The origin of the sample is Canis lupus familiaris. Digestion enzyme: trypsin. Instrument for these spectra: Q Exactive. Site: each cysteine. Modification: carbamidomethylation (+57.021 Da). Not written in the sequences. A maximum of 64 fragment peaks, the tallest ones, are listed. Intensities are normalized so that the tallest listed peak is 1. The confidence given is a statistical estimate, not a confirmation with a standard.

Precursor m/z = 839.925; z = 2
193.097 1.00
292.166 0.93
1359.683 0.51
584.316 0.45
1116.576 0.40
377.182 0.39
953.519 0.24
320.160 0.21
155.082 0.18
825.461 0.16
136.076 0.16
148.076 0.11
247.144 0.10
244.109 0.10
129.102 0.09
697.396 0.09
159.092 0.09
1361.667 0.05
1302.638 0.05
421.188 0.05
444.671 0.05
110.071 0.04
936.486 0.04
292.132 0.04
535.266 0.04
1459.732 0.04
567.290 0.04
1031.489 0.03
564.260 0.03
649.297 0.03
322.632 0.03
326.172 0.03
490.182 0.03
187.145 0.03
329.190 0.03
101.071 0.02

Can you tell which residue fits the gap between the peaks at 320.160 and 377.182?
The separation is 57.022, consistent with glycine (G) at residue mass 57.021.

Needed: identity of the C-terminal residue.
Arginine, symbol R.

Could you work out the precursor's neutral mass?
1677.835 Da, found by subtracting 1.00728 from the m/z and multiplying the difference by 2.

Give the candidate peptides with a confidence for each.
GYVGWYQQLPGTGPR
Match confidence: 0.99

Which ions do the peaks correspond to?
- Q immonium, 101.071
- Y immonium, 136.076
- internal PG, 155.082
- W immonium, 159.092
- a2, 193.097
- internal GW, 244.109
- a3, 292.166
- b3, 320.160
- y3, 329.190
- b4, 377.182
- y6-NH3, 567.290
- y6, 584.316
- y7, 697.396
- y8, 825.461
- y9-NH3, 936.486
- y9, 953.519
- y10, 1116.576
- y11, 1302.638
- y12, 1359.683

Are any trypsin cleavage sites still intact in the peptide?
No missed cleavages.